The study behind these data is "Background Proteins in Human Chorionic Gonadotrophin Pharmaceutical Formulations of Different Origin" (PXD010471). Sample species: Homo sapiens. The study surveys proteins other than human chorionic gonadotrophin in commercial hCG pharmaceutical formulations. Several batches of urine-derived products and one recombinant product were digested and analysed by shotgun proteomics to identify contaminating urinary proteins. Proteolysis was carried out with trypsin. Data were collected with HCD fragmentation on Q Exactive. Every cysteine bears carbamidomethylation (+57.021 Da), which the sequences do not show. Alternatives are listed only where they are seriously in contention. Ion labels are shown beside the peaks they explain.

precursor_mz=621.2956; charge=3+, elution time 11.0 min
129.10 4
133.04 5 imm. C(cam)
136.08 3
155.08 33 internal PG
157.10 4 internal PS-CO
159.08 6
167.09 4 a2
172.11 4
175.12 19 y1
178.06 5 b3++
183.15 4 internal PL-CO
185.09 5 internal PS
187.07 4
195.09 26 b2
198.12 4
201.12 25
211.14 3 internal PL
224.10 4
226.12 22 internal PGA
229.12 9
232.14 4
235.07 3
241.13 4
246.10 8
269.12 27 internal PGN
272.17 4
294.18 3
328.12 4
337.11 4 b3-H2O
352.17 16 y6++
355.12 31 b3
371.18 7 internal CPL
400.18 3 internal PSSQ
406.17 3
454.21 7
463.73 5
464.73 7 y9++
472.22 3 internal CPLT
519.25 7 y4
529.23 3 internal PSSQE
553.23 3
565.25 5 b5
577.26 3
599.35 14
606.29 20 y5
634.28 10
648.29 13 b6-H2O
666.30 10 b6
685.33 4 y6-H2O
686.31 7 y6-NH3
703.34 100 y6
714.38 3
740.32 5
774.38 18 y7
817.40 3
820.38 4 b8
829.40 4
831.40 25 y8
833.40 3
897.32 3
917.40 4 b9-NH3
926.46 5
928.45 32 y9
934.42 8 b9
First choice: GHCPLTPGNPGAPSSQER (prob. 99%)
Modified residues: only the fixed ones | Monoisotopic mass: 1860.8537 Da | Matched intensity: 75% | Bond coverage: 12 of 17 | Protein: IGF-like family receptor 1 (IGFLR1, Q9H665) | Organism: Homo sapiens | Residues whose order the peaks leave open: G1-H2, P4-L5, P7-G8, S15-E17